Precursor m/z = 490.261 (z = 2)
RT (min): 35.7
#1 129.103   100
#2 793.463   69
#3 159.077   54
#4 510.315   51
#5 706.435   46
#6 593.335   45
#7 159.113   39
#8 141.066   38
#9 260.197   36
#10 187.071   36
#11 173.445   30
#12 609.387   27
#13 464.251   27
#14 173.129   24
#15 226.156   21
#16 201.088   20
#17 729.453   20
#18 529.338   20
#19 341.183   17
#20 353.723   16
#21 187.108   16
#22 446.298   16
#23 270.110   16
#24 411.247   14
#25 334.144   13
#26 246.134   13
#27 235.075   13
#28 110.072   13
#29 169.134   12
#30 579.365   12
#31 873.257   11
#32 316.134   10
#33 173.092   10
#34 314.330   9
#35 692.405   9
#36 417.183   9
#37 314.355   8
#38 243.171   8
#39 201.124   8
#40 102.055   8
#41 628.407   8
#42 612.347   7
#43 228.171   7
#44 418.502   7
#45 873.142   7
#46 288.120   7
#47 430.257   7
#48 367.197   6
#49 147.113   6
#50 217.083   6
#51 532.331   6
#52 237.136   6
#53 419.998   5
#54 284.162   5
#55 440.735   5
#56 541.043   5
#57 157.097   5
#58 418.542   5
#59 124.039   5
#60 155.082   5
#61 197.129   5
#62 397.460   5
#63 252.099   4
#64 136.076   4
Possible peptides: {"GETVM(+15.99)SVKI": "99%"}
Theoretical neutral mass: 978.5056 Da
Matched intensity: 28%
Cleavages seen: 5 of 8
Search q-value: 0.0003
From protein: tRNA selenocysteine 1-associated protein 1 (TRNAU1AP, Q9NX07)
Residues: 27-35
Taxon: Homo sapiens
Order taken from the database: G1-E2, S6-V7, K8-I9
Fragment annotation: 260.197 = y2; 446.298 = y4; 593.335 = y5; 692.405 = y6; 187.071 = b2; 288.120 = b3; 243.171 = y2-NH3; 529.338 = y5-CH4SO; 628.407 = y6-CH4SO; 729.453 = y7-CH4SO; 270.110 = b3-H2O; 159.077 = a2; 316.134 = internal VM(+15.99)S-H2O; 334.144 = internal VM(+15.99)S; 102.055 = immonium E
Likely interfering peptide: SVSPVVHVR (2+), giving 187.108 = b2; 411.247 = y3; 510.315 = y4; 609.387 = y5; 706.435 = y6

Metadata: Taxon: Homo sapiens. Enzyme: none (no digestion step). Instrument = Orbitrap Fusion.